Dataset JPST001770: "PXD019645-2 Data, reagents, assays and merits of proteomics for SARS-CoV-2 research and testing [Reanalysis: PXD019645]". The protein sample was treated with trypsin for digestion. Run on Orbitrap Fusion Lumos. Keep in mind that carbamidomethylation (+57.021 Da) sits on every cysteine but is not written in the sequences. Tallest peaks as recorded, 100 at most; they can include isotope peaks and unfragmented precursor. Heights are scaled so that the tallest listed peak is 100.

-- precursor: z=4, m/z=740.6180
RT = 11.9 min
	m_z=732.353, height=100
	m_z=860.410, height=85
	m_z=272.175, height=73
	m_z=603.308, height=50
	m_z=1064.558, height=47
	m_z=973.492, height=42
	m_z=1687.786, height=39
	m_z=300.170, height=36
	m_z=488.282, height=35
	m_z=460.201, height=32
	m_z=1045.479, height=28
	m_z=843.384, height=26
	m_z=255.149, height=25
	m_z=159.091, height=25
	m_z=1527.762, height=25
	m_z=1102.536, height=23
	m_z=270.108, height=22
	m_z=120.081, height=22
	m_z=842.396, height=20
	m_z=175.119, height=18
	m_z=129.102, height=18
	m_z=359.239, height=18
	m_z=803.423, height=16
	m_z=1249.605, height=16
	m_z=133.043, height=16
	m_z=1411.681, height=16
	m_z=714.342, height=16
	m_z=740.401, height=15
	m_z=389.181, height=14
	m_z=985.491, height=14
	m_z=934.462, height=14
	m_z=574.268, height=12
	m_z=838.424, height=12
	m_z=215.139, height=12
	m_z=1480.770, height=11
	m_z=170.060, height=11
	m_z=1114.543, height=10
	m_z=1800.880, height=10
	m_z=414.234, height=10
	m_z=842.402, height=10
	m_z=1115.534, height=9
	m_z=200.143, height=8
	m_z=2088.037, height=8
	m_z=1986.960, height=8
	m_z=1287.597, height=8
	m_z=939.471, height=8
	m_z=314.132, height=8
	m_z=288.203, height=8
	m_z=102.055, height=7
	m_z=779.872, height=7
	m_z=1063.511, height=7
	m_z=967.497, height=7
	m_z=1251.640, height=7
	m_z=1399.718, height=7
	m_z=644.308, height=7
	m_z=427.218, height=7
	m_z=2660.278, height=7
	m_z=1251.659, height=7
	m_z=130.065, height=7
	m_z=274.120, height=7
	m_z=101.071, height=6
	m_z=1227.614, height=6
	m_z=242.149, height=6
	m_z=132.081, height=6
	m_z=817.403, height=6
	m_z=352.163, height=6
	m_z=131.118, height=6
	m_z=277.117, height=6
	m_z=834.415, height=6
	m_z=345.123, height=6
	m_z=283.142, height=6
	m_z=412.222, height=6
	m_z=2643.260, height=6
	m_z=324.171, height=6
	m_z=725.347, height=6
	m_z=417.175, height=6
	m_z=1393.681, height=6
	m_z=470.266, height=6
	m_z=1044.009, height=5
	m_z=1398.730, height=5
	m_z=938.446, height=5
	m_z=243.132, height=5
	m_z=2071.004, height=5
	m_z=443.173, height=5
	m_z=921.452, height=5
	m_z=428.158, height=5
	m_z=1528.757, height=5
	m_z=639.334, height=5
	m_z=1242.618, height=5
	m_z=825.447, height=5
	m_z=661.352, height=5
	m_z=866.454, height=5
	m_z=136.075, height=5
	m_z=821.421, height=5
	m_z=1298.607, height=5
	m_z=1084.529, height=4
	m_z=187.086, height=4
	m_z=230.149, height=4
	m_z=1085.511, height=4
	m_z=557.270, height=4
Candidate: WLCPSTKPGEKPSELFELQEDEALR
How sure: 99%
PTMs: only the fixed ones
Calculated mass: 2958.4433 Da
Matched intensity: 56%
Bonds covered: 13 of 24
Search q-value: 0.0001
Observed mass: 2958.443 Da
Matched peaks: 101.07 = imm(Q) | 102.06 = imm(E) | 120.08 = imm(F) | 133.04 = imm(C(cam)) | 159.09 = imm(W) | 175.12 = y1 | 215.14 = int EL-CO | 230.15 = int TK | 242.15 = int LQ | 243.13 = int EL | 272.18 = a2 | 274.12 = int LC | 277.12 = int FE | 288.20 = y2 | 300.17 = b2 | 314.13 = int PSE | 345.12 = int CPS | 359.24 = y3 | 412.22 = int KPGE | 414.23 = int PSTK | 427.22 = int PSEL | 460.20 = b3 | 470.27 = y4-H2O | 488.28 = y4 | 603.31 = y5 | 714.34 = y6-H2O | 732.35 = y6 | 842.40 = y7-H2O | 843.38 = y7-NH3 | 860.41 = y7 | 973.49 = y8 | 1044.01 = y18++ | 1084.53 = y9-H2O | 1085.51 = y9-NH3 | 1102.54 = y9 | 1249.61 = y10 | 1986.96 = b17 | 2643.26 = y23-NH3 | 2660.28 = y23